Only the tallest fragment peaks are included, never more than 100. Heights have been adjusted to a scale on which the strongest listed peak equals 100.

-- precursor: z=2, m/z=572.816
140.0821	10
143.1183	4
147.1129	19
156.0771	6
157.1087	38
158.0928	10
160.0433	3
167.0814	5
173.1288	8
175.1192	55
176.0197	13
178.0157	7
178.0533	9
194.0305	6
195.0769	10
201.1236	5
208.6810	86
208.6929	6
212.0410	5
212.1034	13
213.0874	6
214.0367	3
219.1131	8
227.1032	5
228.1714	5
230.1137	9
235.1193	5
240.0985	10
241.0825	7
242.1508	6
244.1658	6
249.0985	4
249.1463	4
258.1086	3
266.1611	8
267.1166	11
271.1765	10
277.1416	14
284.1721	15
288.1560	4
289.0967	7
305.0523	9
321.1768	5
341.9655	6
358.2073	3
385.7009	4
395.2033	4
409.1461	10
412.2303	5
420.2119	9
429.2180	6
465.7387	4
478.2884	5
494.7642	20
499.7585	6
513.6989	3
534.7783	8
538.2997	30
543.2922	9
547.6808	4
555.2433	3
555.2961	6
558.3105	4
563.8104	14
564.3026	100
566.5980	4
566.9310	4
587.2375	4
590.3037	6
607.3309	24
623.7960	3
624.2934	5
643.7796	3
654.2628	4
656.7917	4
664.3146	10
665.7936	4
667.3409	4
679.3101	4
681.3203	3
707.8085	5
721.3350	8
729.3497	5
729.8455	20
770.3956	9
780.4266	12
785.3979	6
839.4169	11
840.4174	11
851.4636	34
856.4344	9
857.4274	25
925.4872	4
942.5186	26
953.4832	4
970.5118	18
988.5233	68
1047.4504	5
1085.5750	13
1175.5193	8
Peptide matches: {"RHALEYSLR": "very strong, 99%"}
Backbone bonds with an ion: 8 of 8; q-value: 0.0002; Taxon: Mus musculus; Observed mass: 1143.617 Da; Stretches of unproven order: none
Ion assignments: 157.1087 is y1-H2O, 158.0928 is y1-NH3, 173.1288 is int(SL-CO), 175.1192 is y1, 201.1236 is int(SL), 271.1765 is y2-NH3, 277.1416 is b2-NH3, 358.2073 is y3-NH3, 385.7009 is b6^2, 420.2119 is b7-H2O^2, 429.2180 is b7^2, 478.2884 is b4, 494.7642 is y8^2, 538.2997 is y4, 563.8104 is prec-H2O^2, 564.3026 is prec-NH3^2, 590.3037 is b5-NH3, 607.3309 is b5, 667.3409 is y5, 770.3956 is b6, 780.4266 is y6, 839.4169 is b7-H2O, 840.4174 is b7-H2O isotope, 851.4636 is y7, 857.4274 is b7, 942.5186 is a8, 953.4832 is b8-NH3, 970.5118 is b8, 988.5233 is y8

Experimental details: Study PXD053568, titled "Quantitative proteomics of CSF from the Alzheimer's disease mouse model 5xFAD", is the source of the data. This sample is of Mus musculus origin. Experimental condition: material: cerebrospinal fluid. Proteins were proteolysed with trypsin. Note that the data were acquired on Q Exactive HF with HCD fragmentation.